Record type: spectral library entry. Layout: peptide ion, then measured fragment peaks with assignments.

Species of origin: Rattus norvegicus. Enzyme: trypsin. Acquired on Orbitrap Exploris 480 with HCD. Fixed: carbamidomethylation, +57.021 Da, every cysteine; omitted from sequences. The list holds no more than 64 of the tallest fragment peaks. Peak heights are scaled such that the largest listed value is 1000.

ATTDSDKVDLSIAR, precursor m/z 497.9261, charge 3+
113.557 (I=70),
129.102 (I=250),
136.076 (I=222),
140.156 (I=64),
145.097 (I=239) "a(2)",
173.092 (I=170) "b(2)",
175.119 (I=130) "y(1)",
215.139 (I=74),
246.156 (I=148) "y(2)",
359.244 (I=92) "y(3)",
443.068 (I=73),
446.275 (I=310) "y(4)",
462.575 (I=134),
462.919 (I=70),
552.308 (I=312) "y(10)^2",
559.358 (I=409) "y(5)",
570.467 (I=70),
609.820 (I=237) "y(11)^2",
651.335 (I=102) "y(12)-H2O^2",
660.345 (I=372) "y(12)^2",
674.383 (I=1000) "y(6)",
773.454 (I=684) "y(7)",
831.365 (I=117),
832.352 (I=86),
901.543 (I=120) "y(8)",
911.799 (I=79),
1016.568 (I=89) "y(9)",
1103.609 (I=116) "y(10)"
Posterior probability: 99%

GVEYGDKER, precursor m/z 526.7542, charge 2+
114.486 (I=41),
118.606 (I=36),
129.102 (I=562) "a(2)",
129.154 (I=35),
136.076 (I=86) "imm Y",
157.097 (I=227) "b(2)",
175.118 (I=110) "y(1)",
247.108 (I=38),
265.118 (I=53),
286.139 (I=144) "b(3)",
302.659 (I=54) "y(5)^2",
384.190 (I=189) "y(6)^2",
413.204 (I=45),
420.071 (I=42),
432.257 (I=303) "y(3)",
439.703 (I=386) "b(8)^2",
444.198 (I=38),
448.237 (I=40),
448.711 (I=108) "y(7)^2",
470.243 (I=39),
498.291 (I=230),
547.286 (I=89) "y(4)",
587.283 (I=62) "y(5)-NH3",
604.304 (I=909) "y(5)",
767.367 (I=911) "y(6)",
878.393 (I=216) "b(8)",
896.407 (I=1000) "y(7)"
Posterior probability: 99%

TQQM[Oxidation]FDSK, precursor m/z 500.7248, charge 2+
110.071 (I=95),
119.081 (I=394),
129.102 (I=137) "y(1)-H2O",
136.076 (I=143),
147.114 (I=163) "y(1)",
195.077 (I=265),
216.135 (I=87) "y(2)-H2O",
230.113 (I=593) "b(2)",
234.145 (I=1000) "y(2)",
349.173 (I=220) "y(3)",
387.133 (I=99),
409.690 (I=101),
441.195 (I=278) "y(7)-H2O^2",
461.688 (I=98),
474.200 (I=115),
496.234 (I=370) "y(4)",
508.246 (I=87),
520.187 (I=144),
579.279 (I=295) "y(5)-CH4SO",
635.874 (I=80),
643.269 (I=446) "y(5)",
648.248 (I=138),
672.312 (I=89),
689.327 (I=304),
690.311 (I=868),
707.338 (I=706) "y(6)-CH4SO",
753.317 (I=381) "y(6)-H2O",
754.305 (I=560) "y(6)-NH3",
771.338 (I=666) "y(6)",
818.366 (I=231),
882.366 (I=190) "y(7)-NH3"
Posterior probability: 99%

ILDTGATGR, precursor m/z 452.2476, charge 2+
175.119 (I=19) "y(1)",
199.181 (I=258) "a(2)",
217.082 (I=11) "internal DT",
227.176 (I=62) "b(2)",
229.117 (I=10) "internal LD",
232.142 (I=13) "y(2)",
316.161 (I=27) "y(3)-NH3",
333.189 (I=26) "y(3)",
342.203 (I=27) "b(3)",
345.144 (I=13),
404.226 (I=34) "y(4)",
461.247 (I=152) "y(5)",
518.267 (I=19),
524.249 (I=16),
544.284 (I=14) "y(6)-H2O",
562.294 (I=451) "y(6)",
563.715 (I=14),
633.293 (I=21),
659.310 (I=112) "y(7)-H2O",
677.321 (I=1000) "y(7)",
678.475 (I=11),
734.380 (I=11),
772.390 (I=41) "y(8)-H2O",
776.443 (I=24),
790.404 (I=345) "y(8)"
Posterior probability: 99%